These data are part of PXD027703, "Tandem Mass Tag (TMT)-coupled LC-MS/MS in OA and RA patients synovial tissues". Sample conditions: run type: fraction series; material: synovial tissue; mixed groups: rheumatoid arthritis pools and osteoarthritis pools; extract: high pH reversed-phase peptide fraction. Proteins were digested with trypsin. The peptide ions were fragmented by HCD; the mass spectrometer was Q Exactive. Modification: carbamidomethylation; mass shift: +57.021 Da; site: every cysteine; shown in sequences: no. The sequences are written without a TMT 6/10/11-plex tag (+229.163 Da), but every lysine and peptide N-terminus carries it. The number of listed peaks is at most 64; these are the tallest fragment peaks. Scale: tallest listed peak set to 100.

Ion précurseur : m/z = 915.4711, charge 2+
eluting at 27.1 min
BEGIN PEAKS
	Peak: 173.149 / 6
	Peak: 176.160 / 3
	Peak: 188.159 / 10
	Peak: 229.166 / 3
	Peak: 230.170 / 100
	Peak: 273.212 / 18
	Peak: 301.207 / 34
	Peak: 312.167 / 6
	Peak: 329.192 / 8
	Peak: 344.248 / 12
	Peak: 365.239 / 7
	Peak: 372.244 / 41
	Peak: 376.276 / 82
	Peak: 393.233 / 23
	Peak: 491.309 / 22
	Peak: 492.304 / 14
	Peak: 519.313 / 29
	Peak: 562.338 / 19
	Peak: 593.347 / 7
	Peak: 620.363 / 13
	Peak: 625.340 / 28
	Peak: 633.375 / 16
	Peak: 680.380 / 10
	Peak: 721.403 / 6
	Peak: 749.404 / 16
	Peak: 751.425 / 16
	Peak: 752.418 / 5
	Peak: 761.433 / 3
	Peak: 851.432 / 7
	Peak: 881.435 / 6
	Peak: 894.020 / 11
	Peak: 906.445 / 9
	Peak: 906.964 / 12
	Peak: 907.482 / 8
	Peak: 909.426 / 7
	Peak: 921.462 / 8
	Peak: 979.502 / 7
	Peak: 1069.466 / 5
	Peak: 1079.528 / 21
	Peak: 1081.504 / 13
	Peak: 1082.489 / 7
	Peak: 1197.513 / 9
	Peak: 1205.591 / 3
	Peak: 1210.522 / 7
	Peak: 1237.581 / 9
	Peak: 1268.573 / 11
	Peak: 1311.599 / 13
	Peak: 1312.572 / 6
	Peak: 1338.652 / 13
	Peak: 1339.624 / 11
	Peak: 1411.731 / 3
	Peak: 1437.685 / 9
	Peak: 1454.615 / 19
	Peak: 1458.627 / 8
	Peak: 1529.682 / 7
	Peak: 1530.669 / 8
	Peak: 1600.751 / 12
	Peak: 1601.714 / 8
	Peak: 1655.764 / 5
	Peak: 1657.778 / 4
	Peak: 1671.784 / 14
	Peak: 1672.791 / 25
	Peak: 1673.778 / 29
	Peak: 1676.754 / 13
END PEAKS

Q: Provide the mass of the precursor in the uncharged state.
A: Taking the proton mass 1.00728 off the m/z and then multiplying by 2 gives 1828.928 Da.

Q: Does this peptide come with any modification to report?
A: No, there is none to report.

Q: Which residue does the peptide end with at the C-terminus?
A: Arginine, symbol R.

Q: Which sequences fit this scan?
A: YVTSAPMPEPQAPGR (99%)

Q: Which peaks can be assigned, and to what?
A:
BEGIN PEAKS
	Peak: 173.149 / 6 [n/a]
	Peak: 176.160 / 3 [n/a]
	Peak: 188.159 / 10 [n/a]
	Peak: 229.166 / 3 [n/a]
	Peak: 230.170 / 100 [intact tag]
	Peak: 273.212 / 18 [n/a]
	Peak: 301.207 / 34 [n/a]
	Peak: 312.167 / 6 [y3-NH3+]
	Peak: 329.192 / 8 [y3+]
	Peak: 344.248 / 12 [n/a]
	Peak: 365.239 / 7 [a1+]
	Peak: 372.244 / 41 [n/a]
	Peak: 376.276 / 82 [n/a]
	Peak: 393.233 / 23 [b1+]
	Peak: 491.309 / 22 [n/a]
	Peak: 492.304 / 14 [b2+]
	Peak: 519.313 / 29 [n/a]
	Peak: 562.338 / 19 [n/a]
	Peak: 593.347 / 7 [b3+]
	Peak: 620.363 / 13 [n/a]
	Peak: 625.340 / 28 [y6+]
	Peak: 633.375 / 16 [n/a]
	Peak: 680.380 / 10 [b4+]
	Peak: 721.403 / 6 [n/a]
	Peak: 749.404 / 16 [n/a]
	Peak: 751.425 / 16 [b5+]
	Peak: 752.418 / 5 [n/a]
	Peak: 761.433 / 3 [n/a]
	Peak: 851.432 / 7 [y8+]
	Peak: 881.435 / 6 [n/a]
	Peak: 894.020 / 11 [n/a]
	Peak: 906.445 / 9 [n/a]
	Peak: 906.964 / 12 [precursor-NH3++]
	Peak: 907.482 / 8 [n/a]
	Peak: 909.426 / 7 [n/a]
	Peak: 921.462 / 8 [n/a]
	Peak: 979.502 / 7 [b7+]
	Peak: 1069.466 / 5 [n/a]
	Peak: 1079.528 / 21 [y10+]
	Peak: 1081.504 / 13 [n/a]
	Peak: 1082.489 / 7 [n/a]
	Peak: 1197.513 / 9 [n/a]
	Peak: 1205.591 / 3 [b9+]
	Peak: 1210.522 / 7 [n/a]
	Peak: 1237.581 / 9 [y12+]
	Peak: 1268.573 / 11 [n/a]
	Peak: 1311.599 / 13 [n/a]
	Peak: 1312.572 / 6 [n/a]
	Peak: 1338.652 / 13 [y13+]
	Peak: 1339.624 / 11 [n/a]
	Peak: 1411.731 / 3 [n/a]
	Peak: 1437.685 / 9 [n/a]
	Peak: 1454.615 / 19 [n/a]
	Peak: 1458.627 / 8 [n/a]
	Peak: 1529.682 / 7 [n/a]
	Peak: 1530.669 / 8 [n/a]
	Peak: 1600.751 / 12 [n/a]
	Peak: 1601.714 / 8 [n/a]
	Peak: 1655.764 / 5 [n/a]
	Peak: 1657.778 / 4 [n/a]
	Peak: 1671.784 / 14 [n/a]
	Peak: 1672.791 / 25 [n/a]
	Peak: 1673.778 / 29 [n/a]
	Peak: 1676.754 / 13 [n/a]
END PEAKS